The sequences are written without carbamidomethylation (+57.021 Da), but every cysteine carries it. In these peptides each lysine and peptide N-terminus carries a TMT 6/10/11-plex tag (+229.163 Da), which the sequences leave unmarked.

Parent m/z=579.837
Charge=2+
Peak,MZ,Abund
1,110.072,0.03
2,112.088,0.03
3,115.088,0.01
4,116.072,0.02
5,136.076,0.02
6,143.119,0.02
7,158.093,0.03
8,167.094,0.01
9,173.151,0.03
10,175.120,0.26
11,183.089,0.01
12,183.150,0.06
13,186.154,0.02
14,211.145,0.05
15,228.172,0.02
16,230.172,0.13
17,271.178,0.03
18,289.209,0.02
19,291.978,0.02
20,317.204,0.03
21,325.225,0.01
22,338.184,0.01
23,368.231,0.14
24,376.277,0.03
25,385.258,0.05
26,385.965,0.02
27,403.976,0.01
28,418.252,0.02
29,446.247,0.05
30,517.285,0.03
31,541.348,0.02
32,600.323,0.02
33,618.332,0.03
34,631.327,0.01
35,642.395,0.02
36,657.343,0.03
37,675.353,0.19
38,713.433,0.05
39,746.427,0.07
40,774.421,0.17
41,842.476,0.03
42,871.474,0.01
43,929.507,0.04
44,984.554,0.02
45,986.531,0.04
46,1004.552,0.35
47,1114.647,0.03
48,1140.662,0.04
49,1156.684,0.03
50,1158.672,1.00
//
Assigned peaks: 175.120: y1 +R, 385.258: y3 +PL, 541.348: y5 +GV, 271.178: y5²⁺, 642.395: y6 +T, 713.433: y7 +A, 842.476: y8 +E, 317.204: b1 +S, 446.247: b2 +E, 517.285: b3 +A, 618.332: b4 +T, 675.353: b5 +G, 774.421: b6 +V, 871.474: b7 +P, 984.554: b8 +L, 158.093: y1-NH3, 368.231: y3-NH3, 600.323: b4-H2O, 657.343: b5-H2O, 289.209: a1, 418.252: a2, 746.427: a6, 1158.672: parent, 112.088: imm(R-NH3), 230.172: cleaved tag
Call: SEATGVPLR - secure, 99%
Modified residues: only the fixed ones | Chemical formula: C47[13C]4H88N13[15N]O16 | Bond coverage: 8 of 8 | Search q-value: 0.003 | From protein: Tyrosine--tRNA ligase (tyrS, Q0KED1) | Position in protein: 45-53 | Measured neutral mass: 1157.659 Da | Order not shown by the fragments: none

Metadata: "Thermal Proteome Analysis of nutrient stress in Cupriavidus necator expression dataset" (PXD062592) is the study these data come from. Taxon: Cupriavidus necator H16. The sample: strain: H16; material: cells. Digested with trypsin. The instrument was Q Exactive. Charge deconvolution was applied to those fragments whose charge was readable.